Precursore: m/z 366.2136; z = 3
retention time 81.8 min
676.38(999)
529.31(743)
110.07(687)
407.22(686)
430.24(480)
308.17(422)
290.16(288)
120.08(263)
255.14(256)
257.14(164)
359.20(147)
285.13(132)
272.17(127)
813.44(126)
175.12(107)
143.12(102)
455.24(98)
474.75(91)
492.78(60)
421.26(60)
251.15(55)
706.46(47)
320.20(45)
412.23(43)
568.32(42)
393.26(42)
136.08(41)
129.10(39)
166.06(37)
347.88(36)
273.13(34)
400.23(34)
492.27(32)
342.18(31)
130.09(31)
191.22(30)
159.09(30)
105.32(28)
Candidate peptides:
- LGIHFVASPR [99%]
Modifications: none
Calculated mass: 1095.6189 Da
Matched intensity: 87%
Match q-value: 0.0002
Source protein: Hydrogenase subunit (NAMH_0749, B9L944)
Position in protein: 73-82
Measured neutral mass: 1095.619 Da
Order taken from the database: G2-I3
Annotated peaks: 110.07 (immonium H) | 120.08 (immonium F) | 143.12 (a2+) | 175.12 (y1+) | 251.15 (internal IH) | 255.14 (y2-NH3+) | 257.14 (internal HF-CO) | 272.17 (y2+) | 285.13 (internal HF) | 308.17 (internal GIH) | 342.18 (y3-NH3+) | 359.20 (y3+) | 393.26 (a4+) | 407.22 (y7++) | 412.23 (y4-H2O+) | 421.26 (b4+) | 430.24 (y4+) | 455.24 (internal GIHF) | 492.27 (y9++) | 529.31 (y5+) | 568.32 (b5+) | 676.38 (y6+) | 813.44 (y7+)

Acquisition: Derived from Nautilia sp. PV-1. Experimental condition: strain: PV-1; material: cells; genome: NZ_CP026530. Proteins were digested with trypsin. MS/MS acquired on Q Exactive HF.